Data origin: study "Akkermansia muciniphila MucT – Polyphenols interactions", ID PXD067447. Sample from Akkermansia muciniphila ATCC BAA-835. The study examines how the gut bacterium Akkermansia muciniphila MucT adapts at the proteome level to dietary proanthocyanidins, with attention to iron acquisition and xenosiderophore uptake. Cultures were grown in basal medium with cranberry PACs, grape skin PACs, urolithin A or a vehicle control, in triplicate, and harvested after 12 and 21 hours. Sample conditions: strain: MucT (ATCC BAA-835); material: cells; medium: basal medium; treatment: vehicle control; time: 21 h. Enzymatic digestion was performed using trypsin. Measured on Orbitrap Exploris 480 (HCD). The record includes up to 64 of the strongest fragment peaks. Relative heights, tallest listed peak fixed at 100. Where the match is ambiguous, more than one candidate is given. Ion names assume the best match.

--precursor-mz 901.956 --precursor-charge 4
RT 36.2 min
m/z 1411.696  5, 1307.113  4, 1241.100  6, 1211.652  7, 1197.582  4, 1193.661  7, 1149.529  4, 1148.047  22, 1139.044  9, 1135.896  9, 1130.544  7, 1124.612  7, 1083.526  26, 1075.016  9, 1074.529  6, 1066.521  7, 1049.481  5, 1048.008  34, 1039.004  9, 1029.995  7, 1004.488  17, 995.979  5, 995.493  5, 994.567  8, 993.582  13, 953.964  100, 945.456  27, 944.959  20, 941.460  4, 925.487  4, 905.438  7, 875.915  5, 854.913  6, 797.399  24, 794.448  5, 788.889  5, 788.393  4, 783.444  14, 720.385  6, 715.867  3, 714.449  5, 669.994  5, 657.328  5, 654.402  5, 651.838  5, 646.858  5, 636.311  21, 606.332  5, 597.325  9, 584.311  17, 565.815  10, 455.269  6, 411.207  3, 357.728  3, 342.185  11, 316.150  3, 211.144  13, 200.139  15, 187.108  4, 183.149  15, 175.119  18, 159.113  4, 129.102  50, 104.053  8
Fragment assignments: 175.12 y1, 714.45 y5, 357.73 y5^2+, 565.82 y9^2+, 651.84 y11^2+, 715.87 y12^2+, 797.40 y13^2+, 854.91 y14^2+, 905.44 y15^2+, 953.96 y16^2+, 636.31 y16^3+, 1004.49 y17^2+, 669.99 y17^3+, 1048.01 y18^2+, 1083.53 y19^2+, 1148.05 y20^2+, 1197.58 y21^2+, 1241.10 y22^2+, 941.46 y25^3+, 1135.90 y30^3+, 200.14 b2, 654.40 b6, 783.44 b7, 993.58 b9, 1124.61 b10, 1211.65 b11, 606.33 b11^2+, 720.39 b13^2+, 788.39 y13-18^2+, 788.89 y13-17^2+, 944.96 y16-18^2+, 945.46 y16-17^2+, 995.98 y17-17^2+, 1039.00 y18-18^2+, 1075.02 y19-17^2+, 1139.04 y20-18^2+, 597.33 b11-18^2+, 646.86 b12-18^2+, 159.11 int SV-28, 183.15 int PI-28, 187.11 int SV, 211.14 int PI, 316.15 int SVE, 342.19 int PIM, 455.27 int PIML, 584.31 int PIMLE, 657.33 int PIMSVE, 104.05 M immonium
Candidates, best first:
1. AKPIMLEPIMSVEASTPTDYQGDIMGDLNRRR (very strong, 99%)
Theoretical neutral mass: 3603.7848 Da
Matched intensity: 82%
Cleavages seen: 19 of 31
Protein: Elongation factor G (fusA, B2UMU2)
Position in protein: 619-650